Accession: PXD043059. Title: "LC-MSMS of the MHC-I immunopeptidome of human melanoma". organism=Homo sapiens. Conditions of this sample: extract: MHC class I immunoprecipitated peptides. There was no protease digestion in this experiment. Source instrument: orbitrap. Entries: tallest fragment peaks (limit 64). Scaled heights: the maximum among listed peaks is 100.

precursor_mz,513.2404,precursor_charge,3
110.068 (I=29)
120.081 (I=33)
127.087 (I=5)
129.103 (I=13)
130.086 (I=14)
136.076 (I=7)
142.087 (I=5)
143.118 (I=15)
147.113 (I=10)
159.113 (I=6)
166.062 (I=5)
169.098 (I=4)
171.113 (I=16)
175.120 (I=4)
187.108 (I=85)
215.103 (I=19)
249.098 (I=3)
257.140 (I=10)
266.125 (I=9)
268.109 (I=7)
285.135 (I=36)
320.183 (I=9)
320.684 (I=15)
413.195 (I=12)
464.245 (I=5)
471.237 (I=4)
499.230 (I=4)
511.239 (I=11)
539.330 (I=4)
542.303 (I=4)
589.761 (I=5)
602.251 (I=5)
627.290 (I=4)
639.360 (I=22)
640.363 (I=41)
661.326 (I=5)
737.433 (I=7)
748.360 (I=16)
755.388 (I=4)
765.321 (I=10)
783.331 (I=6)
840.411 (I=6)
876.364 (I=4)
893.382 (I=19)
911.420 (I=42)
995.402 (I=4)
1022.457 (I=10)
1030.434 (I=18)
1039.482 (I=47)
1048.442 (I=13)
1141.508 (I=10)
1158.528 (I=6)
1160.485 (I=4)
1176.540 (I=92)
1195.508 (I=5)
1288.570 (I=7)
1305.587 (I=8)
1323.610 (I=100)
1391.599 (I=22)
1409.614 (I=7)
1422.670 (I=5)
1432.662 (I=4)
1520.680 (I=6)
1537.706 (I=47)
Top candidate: DVFHQYSGREGDK - 0.99
Cleavages seen: 8 of 12; Source protein: Protein S100-B (S100B, P04271); Species: Homo sapiens; Measured neutral mass: 1536.699 Da; Order not shown by the fragments: G8-D12
Peak assignments: 1323.610 -> y11, 1176.540 -> y10, 187.108 -> a2, 1039.482 -> y9, 1537.706 -> p, 911.420 -> y8, 285.135 -> internal FH, 120.081 -> F immonium, 1391.599 -> b12, 215.103 -> b2, 748.360 -> y7, 130.086 -> y1-NH3, 129.103 -> y1-H2O, 413.195 -> internal FHQ, 511.239 -> y9-H2O²⁺, 1022.457 -> y9-NH3, 147.113 -> y1, 257.140 -> internal FH-CO, 266.125 -> internal HQ, 136.076 -> Y immonium, 1158.528 -> y10-H2O, 1422.670 -> y12, 661.326 -> y6, 627.290 -> b5, 499.230 -> b4, 471.237 -> a4